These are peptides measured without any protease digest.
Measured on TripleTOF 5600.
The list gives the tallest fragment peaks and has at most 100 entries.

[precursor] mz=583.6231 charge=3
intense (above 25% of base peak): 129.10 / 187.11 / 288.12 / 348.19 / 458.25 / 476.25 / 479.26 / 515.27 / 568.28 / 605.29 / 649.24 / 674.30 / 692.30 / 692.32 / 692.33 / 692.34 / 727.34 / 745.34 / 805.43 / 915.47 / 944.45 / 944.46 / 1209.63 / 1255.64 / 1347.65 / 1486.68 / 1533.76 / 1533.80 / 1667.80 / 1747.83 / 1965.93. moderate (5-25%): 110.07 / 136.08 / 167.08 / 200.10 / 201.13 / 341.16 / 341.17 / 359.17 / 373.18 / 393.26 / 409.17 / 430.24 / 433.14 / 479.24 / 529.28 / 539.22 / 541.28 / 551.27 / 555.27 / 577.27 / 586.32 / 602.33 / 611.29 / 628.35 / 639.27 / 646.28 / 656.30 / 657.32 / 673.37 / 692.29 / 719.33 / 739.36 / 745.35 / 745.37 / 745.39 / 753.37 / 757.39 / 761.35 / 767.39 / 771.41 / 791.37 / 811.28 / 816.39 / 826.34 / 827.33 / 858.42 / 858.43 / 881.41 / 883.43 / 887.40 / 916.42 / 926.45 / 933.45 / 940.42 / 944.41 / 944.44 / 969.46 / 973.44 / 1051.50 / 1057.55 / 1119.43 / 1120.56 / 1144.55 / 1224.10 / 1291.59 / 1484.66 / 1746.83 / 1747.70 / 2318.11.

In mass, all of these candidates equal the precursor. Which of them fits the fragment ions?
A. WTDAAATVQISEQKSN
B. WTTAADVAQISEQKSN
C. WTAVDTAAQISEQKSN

Best fit: C

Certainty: firm
Interpreted peaks: [(692.32, "y6+"), (805.43, "y7+"), (458.25, "b4+"), (476.25, "y4+"), (727.34, "b7-H2O+"), (674.30, "b6+"), (605.29, "y5+"), (1255.64, "b12-H2O+"), (915.47, "y8-H2O+"), (288.12, "b2+"), (944.45, "b9+"), (348.19, "y3+"), (656.30, "b6-H2O+"), (529.28, "y10-H2O++"), (1144.55, "b11+"), (745.35, "b7+"), (926.45, "b9-H2O+"), (816.39, "b8+"), (555.27, "b5-H2O+"), (1291.59, "y12+"), (1057.55, "b10+"), (933.45, "y8+"), (341.16, "b3-H2O+"), (916.42, "y8-NH3+"), (359.17, "b3+")]